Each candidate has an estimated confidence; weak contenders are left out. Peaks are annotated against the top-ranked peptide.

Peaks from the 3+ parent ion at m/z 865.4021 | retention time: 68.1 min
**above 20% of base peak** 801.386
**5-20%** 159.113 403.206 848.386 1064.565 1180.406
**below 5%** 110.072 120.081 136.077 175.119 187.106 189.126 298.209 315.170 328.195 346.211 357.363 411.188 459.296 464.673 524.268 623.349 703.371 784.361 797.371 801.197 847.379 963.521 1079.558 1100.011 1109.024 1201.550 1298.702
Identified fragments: 110.072 imm. H | 120.081 imm. F | 159.113 a(2) | 187.106 b(2) | 315.170 b(3) | 346.211 y(3) | 459.296 y(4) | 524.268 y(9)-NH3++ | 703.371 y(6) | 963.521 y(8) | 1064.565 y(9)
Peptide candidates: {"SVQM(ox)M(ox)TQSHSFSFTFLEDLQAK": "90%"}
Chemical formula: C113H172N28O38S2
Calculated mass: 2593.1829 Da
Mass error: +0.6 ppm
Bond coverage: 7 of 21
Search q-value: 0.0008
Organism: Homo sapiens
Measured neutral mass: 2593.184 Da
Stretches of unproven order: S1-V2, M4-F13, F15-L16, E17-D18, Q20-K22

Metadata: organism=Homo sapiens. The sample: material: skin. The digestion used trypsin. Spectra were acquired by HCD fragmentation; the instrument was Orbitrap Exploris 480.